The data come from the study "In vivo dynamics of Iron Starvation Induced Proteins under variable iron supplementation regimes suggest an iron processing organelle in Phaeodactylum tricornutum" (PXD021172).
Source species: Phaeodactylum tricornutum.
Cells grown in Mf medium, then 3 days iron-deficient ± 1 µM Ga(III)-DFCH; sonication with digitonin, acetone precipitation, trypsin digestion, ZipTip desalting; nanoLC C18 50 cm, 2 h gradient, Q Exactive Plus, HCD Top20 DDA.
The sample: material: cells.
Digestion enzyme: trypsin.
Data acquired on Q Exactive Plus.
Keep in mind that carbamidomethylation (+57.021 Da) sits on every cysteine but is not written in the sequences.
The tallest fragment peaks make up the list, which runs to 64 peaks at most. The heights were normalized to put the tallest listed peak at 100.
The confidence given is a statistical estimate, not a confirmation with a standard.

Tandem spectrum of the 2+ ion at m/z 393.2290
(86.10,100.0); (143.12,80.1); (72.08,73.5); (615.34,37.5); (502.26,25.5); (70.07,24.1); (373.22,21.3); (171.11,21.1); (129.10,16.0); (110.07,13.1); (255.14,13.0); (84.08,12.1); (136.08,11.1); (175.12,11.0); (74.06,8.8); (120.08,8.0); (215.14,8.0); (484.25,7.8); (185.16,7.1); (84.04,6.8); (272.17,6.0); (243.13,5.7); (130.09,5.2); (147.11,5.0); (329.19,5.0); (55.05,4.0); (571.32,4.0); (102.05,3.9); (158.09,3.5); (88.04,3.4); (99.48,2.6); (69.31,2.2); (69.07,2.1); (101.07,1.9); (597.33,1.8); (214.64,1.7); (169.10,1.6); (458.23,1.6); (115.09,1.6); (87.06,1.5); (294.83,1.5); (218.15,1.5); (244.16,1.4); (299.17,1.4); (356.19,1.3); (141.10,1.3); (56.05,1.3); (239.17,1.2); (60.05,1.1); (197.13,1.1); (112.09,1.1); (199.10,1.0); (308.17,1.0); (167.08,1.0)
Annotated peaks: y1 +R = 175.12 | y2 +P = 272.17 | y3 +T = 373.22 | y4 +E = 502.26 | y5 +I = 615.34 | y5(2+) = 308.17 | b2 +AV = 171.11 | y1-NH3 = 158.09 | y2-NH3 = 255.14 | y3-NH3 = 356.19 | y4-H2O = 484.25 | y5-H2O = 597.33 | y5-H2O(2+) = 299.17 | a2 = 143.12 | internal-IE-CO = 215.14 | internal-IE = 243.13 | P immonium = 70.07 | V immonium = 72.08 | T immonium = 74.06 | E-H2O immonium = 84.04 | L/I immonium = 86.10 | E immonium = 102.05 | R-NH3 immonium = 112.09
Match: AVIETPR (0.99)
Modified residues: none
Monoisotopic mass: 784.4443 Da
Bond coverage: 5 of 6
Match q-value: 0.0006
Observed mass: 784.443 Da
Order not shown by the fragments: A1-V2